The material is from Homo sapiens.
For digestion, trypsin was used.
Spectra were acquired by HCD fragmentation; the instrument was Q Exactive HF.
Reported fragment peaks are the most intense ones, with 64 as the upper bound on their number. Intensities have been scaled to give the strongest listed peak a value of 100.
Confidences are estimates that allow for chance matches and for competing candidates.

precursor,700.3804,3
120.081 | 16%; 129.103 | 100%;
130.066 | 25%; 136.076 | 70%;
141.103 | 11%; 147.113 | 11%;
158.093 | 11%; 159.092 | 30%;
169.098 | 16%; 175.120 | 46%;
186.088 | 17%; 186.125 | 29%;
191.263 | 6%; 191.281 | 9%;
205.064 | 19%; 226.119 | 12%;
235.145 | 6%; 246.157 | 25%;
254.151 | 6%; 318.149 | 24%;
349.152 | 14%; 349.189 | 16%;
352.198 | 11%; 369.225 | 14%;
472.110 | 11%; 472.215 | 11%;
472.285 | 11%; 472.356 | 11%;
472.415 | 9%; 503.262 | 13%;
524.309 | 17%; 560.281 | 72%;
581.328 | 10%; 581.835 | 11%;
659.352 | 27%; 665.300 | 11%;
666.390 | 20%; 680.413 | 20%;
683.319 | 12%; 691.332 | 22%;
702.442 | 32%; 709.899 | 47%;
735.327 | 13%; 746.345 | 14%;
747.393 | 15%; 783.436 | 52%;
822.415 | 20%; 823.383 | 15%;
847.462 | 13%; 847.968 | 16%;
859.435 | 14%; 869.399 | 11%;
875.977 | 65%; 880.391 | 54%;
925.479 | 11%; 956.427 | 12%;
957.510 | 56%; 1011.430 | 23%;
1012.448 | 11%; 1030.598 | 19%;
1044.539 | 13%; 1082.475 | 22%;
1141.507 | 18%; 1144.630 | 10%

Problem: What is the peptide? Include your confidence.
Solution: GKYGQFSGLNPGGRPITPPR
Match probability: 99%

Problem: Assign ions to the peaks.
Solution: y1 (175.120), y3 (369.225), y6 (680.413), y10(2+) (524.309), y11(2+) (581.328), y13(2+) (666.390), y14(2+) (709.899), y15(2+) (783.436), y16(2+) (847.462), y17(2+) (875.977), y18(2+) (957.510), b2 (186.125), b3 (349.189), y1-17 (158.093), y3-17 (352.198), y11-17 (1144.630), b2-17 (169.098), internal YGQ (349.152), imm F (120.081), imm Y (136.076), y11(2+)+i (581.835), y16(2+)+i (847.968)

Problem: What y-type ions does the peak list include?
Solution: y1, y3, y6, y10, y11, y13, y14, y15, y16, y17 and y18.

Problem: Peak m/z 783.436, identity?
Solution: The peak at m/z 783.436 belongs to y15(2+), i.e. the last 15 residues (FSGLNPGGRPITPPR), charge 2+.

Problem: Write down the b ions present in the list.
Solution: b2 and b3.

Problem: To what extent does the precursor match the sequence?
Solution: Calculated m/z: 700.3763; error: +5.8 ppm.